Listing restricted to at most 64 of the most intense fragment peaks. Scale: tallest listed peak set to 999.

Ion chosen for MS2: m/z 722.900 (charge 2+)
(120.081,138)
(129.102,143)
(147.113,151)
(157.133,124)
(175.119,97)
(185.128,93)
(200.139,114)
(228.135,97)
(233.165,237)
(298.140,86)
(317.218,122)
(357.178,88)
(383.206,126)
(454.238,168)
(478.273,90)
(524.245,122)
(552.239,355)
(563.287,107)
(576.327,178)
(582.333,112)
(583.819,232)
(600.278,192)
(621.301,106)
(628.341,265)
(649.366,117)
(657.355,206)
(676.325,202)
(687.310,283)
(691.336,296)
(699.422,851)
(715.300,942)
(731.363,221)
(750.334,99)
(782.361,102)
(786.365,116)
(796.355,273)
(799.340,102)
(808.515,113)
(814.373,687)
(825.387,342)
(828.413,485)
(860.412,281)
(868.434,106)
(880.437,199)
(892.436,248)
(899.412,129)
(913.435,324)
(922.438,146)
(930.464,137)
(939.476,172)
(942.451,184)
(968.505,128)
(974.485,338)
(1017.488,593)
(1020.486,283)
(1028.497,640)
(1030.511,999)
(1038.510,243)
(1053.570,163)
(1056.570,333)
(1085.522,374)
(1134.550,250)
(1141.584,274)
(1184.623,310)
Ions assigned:
147.113 y1
317.218 y3
699.422 y6
1056.570 y9
1184.623 y10
649.366 y11++
129.102 y1-H2O
583.819 y10-H2O++
600.278 b5-H2O
233.165 a2
120.081 F immonium
Best candidate: FLQDNKPWVAVK (99%)
Formula: C69H105N17O17
Calculated monoisotopic mass: 1443.7874 Da
Backbone bonds with an ion: 6 of 11
Protein: methionine--tRNA ligase (PPAR00522_LOCUS8870, A0A7S0UYL9)
Residues: 502-513
Neutral mass: 1443.785 Da

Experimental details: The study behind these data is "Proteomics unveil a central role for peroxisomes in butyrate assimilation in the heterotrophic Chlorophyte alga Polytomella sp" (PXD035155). This one is from Polytomella sp. SAG 198.80. Experimental condition: strain: SAG 198.80; material: cells; medium: HBP medium with butyrate (1 gC/L); time: exponential growth phase. The proteins had been digested by trypsin. The spectra were recorded on Q Exactive HF.